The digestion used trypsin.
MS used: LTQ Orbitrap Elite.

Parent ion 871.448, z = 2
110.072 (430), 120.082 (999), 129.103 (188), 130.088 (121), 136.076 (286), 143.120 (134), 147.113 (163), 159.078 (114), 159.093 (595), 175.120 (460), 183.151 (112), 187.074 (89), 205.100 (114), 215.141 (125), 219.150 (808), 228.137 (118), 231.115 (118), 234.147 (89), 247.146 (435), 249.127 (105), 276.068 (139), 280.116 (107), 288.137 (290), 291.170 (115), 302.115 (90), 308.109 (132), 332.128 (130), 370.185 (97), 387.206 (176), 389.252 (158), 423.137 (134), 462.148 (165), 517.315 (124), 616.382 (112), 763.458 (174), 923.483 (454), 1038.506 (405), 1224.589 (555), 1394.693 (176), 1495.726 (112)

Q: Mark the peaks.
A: {"120.082": "immonium F", "159.078": "internal TG", "159.093": "immonium W", "175.120": "y1", "215.141": "internal TL", "219.150": "a2", "228.137": "internal VQ", "231.115": "internal FT-H2O", "247.146": "b2", "249.127": "internal FT", "276.068": "internal DC[Carbamidomethyl]", "280.116": "internal C[Carbamidomethyl]F-CO", "302.115": "internal WD", "308.109": "internal C[Carbamidomethyl]F", "387.206": "b4-H2O", "389.252": "y3", "423.137": "internal DC[Carbamidomethyl]F", "462.148": "internal WDC[Carbamidomethyl]", "517.315": "y4", "616.382": "y5", "763.458": "y6", "923.483": "y7", "1038.506": "y8", "1224.589": "y9", "1394.693": "y11", "1495.726": "y12"}

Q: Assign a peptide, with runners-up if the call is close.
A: VFTGIWDC[Carbamidomethyl]FVQTLR (high)

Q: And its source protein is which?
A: Mitochondrial glutamate carrier 2 (CSKR_105451, A0A8T1N0L5, Clonorchis sinensis), residues 255 to 268.

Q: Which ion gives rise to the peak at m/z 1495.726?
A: m/z 1495.726 is assigned as y12, that is, the last 12 residues (TGIWDCFVQTLR), charge 1+.

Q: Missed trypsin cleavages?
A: The peptide contains none.

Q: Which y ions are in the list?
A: y1, y3, y4, y5, y6, y7, y8, y9, y11 and y12.